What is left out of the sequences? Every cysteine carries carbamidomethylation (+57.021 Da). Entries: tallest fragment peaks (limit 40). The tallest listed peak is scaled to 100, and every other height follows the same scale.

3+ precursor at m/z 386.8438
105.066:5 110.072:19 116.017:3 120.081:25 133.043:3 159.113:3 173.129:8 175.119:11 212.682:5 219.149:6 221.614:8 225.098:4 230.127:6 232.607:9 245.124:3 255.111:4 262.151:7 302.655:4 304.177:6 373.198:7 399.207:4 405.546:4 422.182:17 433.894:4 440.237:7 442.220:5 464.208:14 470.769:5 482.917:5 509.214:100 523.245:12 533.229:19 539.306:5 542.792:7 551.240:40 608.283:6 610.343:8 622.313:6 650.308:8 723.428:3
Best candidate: RFCSVSCSR
Posterior probability: 99%
Mods: only the fixed ones; Elemental formula: C45H75N17O15S2; Calculated mass: 1157.5070 Da; Backbone bonds with an ion: 7 of 8; Precursor neutral mass: 1157.510 Da; Residues the ladder does not order: R1-F2
Marked peaks: y(1) (175.119), y(2) (262.151), y(3) (422.182), y(4) (509.214), y(4)^2 (255.111), y(5) (608.283), b(2) (304.177), b(3) (464.208), b(3)^2 (232.607), b(4) (551.240), b(5) (650.308), y(2)-NH3 (245.124), b(4)-H2O (533.229), a(4) (523.245), a(5) (622.313), immonium F (120.081), immonium C(cam) (133.043)
Further peaks fit a co-eluting peptide: VFSQHSHLAVHQR (4+), giving y(3) (440.237), y(4) (539.306), y(5) (610.343), y(6) (723.428)

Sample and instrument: Taxon: Homo sapiens. Conditions of this sample: strain: U2OS; material: cells; method: Q Exactive HF; fraction: F6. Protease used: trypsin. Note that fragmentation was by HCD.